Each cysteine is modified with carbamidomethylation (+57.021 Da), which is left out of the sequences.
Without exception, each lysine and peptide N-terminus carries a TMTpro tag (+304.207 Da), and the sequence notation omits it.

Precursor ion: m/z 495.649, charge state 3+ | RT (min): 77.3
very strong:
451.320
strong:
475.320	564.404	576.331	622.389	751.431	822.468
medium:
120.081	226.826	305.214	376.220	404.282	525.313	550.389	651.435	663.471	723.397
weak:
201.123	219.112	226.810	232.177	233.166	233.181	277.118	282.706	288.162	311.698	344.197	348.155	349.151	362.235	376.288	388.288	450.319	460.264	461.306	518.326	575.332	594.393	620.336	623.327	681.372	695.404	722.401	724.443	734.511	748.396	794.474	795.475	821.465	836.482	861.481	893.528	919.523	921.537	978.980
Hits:
1. VAFQ(deam)AVIK (99%)
Mods: deamidation on Q4
Monoisotopic mass: 1483.9259 Da
Backbone bonds with an ion: 7 of 7
Observed mass: 1483.925 Da
Residues whose order the peaks leave open: none
Assignments: 120.081 -> imm F | 219.112 -> internal AF | 277.118 -> internal FQ(deam) | 282.706 -> y2^2+ | 305.214 -> tag ion | 348.155 -> internal AFQ(deam) | 376.288 -> a1 | 404.282 -> b1 | 451.320 -> y1 | 475.320 -> b2 | 564.404 -> y2 | 594.393 -> a3 | 622.389 -> b3 | 663.471 -> y3 | 734.511 -> y4 | 751.431 -> b4 | 794.474 -> a5 | 822.468 -> b5 | 921.537 -> b6

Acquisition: enzyme=trypsin. The instrument in this experiment was Orbitrap Fusion Lumos.